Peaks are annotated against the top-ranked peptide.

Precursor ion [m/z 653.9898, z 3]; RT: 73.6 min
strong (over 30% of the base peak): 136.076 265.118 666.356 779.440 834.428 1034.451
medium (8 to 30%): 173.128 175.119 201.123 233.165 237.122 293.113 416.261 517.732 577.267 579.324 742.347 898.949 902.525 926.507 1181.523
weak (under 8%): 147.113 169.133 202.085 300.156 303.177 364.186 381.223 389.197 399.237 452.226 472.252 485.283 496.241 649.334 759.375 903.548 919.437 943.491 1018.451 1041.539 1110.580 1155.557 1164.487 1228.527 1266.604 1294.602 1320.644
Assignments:
mz,ion
175.119,y1 +R
303.177,y2 +Q
416.261,y3 +L
579.324,y4 +Y
666.356,y5 +S
779.440,y6 +I
926.507,y7 +F
1041.539,y8 +D
834.428,y14^2
898.949,y15^2 +E
293.113,b2 +YE
1034.451,b9
517.732,b9^2
1181.523,b10 +F
1294.602,b11 +I
399.237,y3-NH3
649.334,y5-NH3
1164.487,b10-NH3
265.118,a2
1266.604,a11
173.128,int(IS-CO)
201.123,int(IS)
364.186,int(ISY)
136.076,immonium Y
Suggested sequence: YEGGRELNDFISYLQR
How sure: firm
Theoretical neutral mass: 1958.9486 Da | Share of listed intensity explained: 80% | Protein match: Protein disulfide-isomerase A3 (Pdia3, P27773) | Protein's organism: Mus musculus | Neutral mass: 1958.948 Da | Order not fixed by the main ion series: G3-N8

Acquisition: Sampled organism(s): Mus musculus. Sample details: material: nuclear extract; extract: GFP-trap immunoprecipitate. Protease used: trypsin. Acquisition details: instrument Q Exactive HF-X, fragmentation HCD.